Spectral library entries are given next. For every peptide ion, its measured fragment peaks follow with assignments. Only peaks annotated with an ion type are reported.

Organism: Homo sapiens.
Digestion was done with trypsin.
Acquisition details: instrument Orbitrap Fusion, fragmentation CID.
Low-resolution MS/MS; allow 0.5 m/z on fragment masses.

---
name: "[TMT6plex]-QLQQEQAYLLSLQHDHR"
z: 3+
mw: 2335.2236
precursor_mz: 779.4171
mz: [312.3, 503.3, 528.5, 609.8, 692.4, 723.2, 757.9, 766.8, 856.5, 869.6, 874.4, 892.6, 893.6, 1005.6, 1013.2, 1055.6, 1081.7]
int: [34, 14, 57, 12, 14, 9, 42, 18, 9, 10, 12, 35, 12, 30, 100, 29, 15]
ann: ["y2", "y8 2+", "b7 2+", "b8 2+", "y5", "b10 2+", "b11-H2O 2+", "b11 2+", "b5", "y14 2+", "y7-H2O", "y7", "y7 iso1", "y8", "b15 2+", "b7", "b16 2+"]
Posterior probability: 99%